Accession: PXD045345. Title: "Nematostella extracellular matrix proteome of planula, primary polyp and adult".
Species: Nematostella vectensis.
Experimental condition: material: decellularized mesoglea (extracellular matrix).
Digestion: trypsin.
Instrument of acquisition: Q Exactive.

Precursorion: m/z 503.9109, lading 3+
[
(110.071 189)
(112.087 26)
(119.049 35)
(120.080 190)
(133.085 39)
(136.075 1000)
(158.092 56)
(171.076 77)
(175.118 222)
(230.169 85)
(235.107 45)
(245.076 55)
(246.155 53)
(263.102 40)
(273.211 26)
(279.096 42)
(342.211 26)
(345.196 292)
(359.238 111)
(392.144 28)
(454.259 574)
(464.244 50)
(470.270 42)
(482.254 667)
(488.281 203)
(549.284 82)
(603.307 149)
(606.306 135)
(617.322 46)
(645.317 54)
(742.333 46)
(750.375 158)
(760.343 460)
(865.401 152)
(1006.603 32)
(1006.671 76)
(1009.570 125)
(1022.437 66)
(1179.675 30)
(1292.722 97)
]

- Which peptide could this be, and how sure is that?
  (tmt)-DHYDFDELAR
Reliability: 0.99

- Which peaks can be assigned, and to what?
  110.071 → H immonium
112.087 → R-17 immonium
120.080 → F immonium
136.075 → Y immonium
158.092 → y1-17
175.118 → y1
230.169 → intact tag
235.107 → internal DF-28
245.076 → internal DE
246.155 → y2
263.102 → internal DF
279.096 → internal YD
342.211 → y3-17
345.196 → b1
359.238 → y3
392.144 → internal FDE
454.259 → a2
464.244 → b2-18
470.270 → y4-18
482.254 → b2
488.281 → y4
603.307 → y5
617.322 → a3
645.317 → b3
742.333 → b4-18
750.375 → y6
760.343 → b4
865.401 → y7
1022.437 → b6

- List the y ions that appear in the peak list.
  y1, y2, y3, y4, y5, y6 and y7.

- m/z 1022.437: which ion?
  At m/z 1022.437 the ion is b6, which denotes the first 6 residues (DHYDFD), charge 1+.